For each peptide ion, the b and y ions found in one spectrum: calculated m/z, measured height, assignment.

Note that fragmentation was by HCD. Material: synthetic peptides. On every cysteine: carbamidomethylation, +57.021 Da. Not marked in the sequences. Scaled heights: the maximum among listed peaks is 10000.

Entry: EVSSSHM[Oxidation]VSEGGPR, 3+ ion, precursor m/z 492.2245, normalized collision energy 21
- mz=193.611, i=255, ion=y4(2+)
- mz=229.118, i=956, ion=b2
- mz=301.648, i=662, ion=y6(2+)
- mz=329.193, i=530, ion=y3
- mz=386.215, i=3499, ion=y4
- mz=480.708, i=170, ion=b9(2+)
- mz=493.230, i=562, ion=y9(2+)
- mz=515.257, i=3337, ion=y5
- mz=536.746, i=4460, ion=y10(2+)
- mz=580.262, i=1809, ion=y11(2+)
- mz=602.289, i=2361, ion=y6
- mz=623.778, i=10000, ion=y12(2+)
- mz=673.312, i=222, ion=y13(2+)
- mz=848.393, i=159, ion=y8

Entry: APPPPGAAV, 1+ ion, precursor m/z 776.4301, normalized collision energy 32
- mz=169.097, i=1926, ion=b2
- mz=266.150, i=1505, ion=b3
- mz=363.203, i=906, ion=b4
- mz=414.235, i=1553, ion=y5
- mz=511.287, i=7935, ion=y6
- mz=517.277, i=376, ion=b6
- mz=588.314, i=492, ion=b7
- mz=608.340, i=10000, ion=y7
- mz=659.351, i=221, ion=b8
- mz=705.393, i=3027, ion=y8

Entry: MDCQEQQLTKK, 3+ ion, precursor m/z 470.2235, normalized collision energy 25
- mz=147.113, i=255, ion=y1
- mz=188.631, i=15, ion=y3(2+)
- mz=245.173, i=29, ion=y4(2+)
- mz=247.075, i=790, ion=b2
- mz=275.208, i=194, ion=y2
- mz=309.203, i=61, ion=y5(2+)
- mz=373.232, i=176, ion=y6(2+)
- mz=376.255, i=501, ion=y3
- mz=407.105, i=205, ion=b3
- mz=437.753, i=179, ion=y7(2+)
- mz=489.340, i=584, ion=y4
- mz=501.783, i=332, ion=y8(2+)
- mz=535.164, i=220, ion=b4
- mz=581.798, i=3828, ion=y9(2+)
- mz=617.398, i=507, ion=y5
- mz=639.311, i=10000, ion=y10(2+)
- mz=664.207, i=301, ion=b5
- mz=745.457, i=228, ion=y6
- mz=792.265, i=91, ion=b6
- mz=874.499, i=177, ion=y7
- mz=920.324, i=72, ion=b7
- mz=1002.558, i=119, ion=y8
- mz=1033.408, i=14, ion=b8

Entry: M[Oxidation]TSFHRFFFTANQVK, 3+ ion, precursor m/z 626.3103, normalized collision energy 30
- mz=147.113, i=4827, ion=y1
- mz=246.181, i=5234, ion=y2
- mz=249.090, i=3269, ion=b2
- mz=462.213, i=677, ion=b7(2+)
- mz=535.747, i=918, ion=b8(2+)
- mz=559.320, i=996, ion=y5
- mz=609.282, i=670, ion=b9(2+)
- mz=629.341, i=1918, ion=y10(2+)
- mz=660.367, i=4021, ion=y6
- mz=697.870, i=4629, ion=y11(2+)
- mz=752.346, i=2319, ion=b12(2+)
- mz=771.404, i=3108, ion=y12(2+)
- mz=807.436, i=4038, ion=y7
- mz=814.920, i=10000, ion=y13(2+)
- mz=816.375, i=1659, ion=b13(2+)
- mz=865.444, i=3337, ion=y14(2+)
- mz=954.504, i=616, ion=y8

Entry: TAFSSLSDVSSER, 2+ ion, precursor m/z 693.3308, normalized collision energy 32
- mz=173.092, i=10000, ion=b2
- mz=175.119, i=2969, ion=y1
- mz=304.162, i=319, ion=y2
- mz=320.160, i=3232, ion=b3
- mz=390.180, i=297, ion=y7(2+)
- mz=391.194, i=3052, ion=y3
- mz=407.193, i=709, ion=b4
- mz=446.722, i=155, ion=y8(2+)
- mz=478.226, i=3364, ion=y4
- mz=494.225, i=423, ion=b5
- mz=577.294, i=3933, ion=y5
- mz=607.309, i=169, ion=b6
- mz=692.321, i=2629, ion=y6
- mz=779.353, i=9058, ion=y7
- mz=892.437, i=2979, ion=y8
- mz=979.469, i=3669, ion=y9
- mz=1066.501, i=3828, ion=y10
- mz=1213.570, i=715, ion=y11

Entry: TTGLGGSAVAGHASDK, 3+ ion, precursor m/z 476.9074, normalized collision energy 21
- mz=147.113, i=425, ion=y1
- mz=203.103, i=2957, ion=b2
- mz=260.124, i=455, ion=b3
- mz=349.172, i=220, ion=y3
- mz=373.208, i=497, ion=b4
- mz=471.736, i=386, ion=y10(2+)
- mz=500.246, i=900, ion=y11(2+)
- mz=528.757, i=4617, ion=y12(2+)
- mz=557.268, i=280, ion=y5
- mz=585.299, i=991, ion=y13(2+)
- mz=613.810, i=10000, ion=y14(2+)
- mz=664.334, i=914, ion=y15(2+)
- mz=685.326, i=605, ion=y7
- mz=784.395, i=349, ion=y8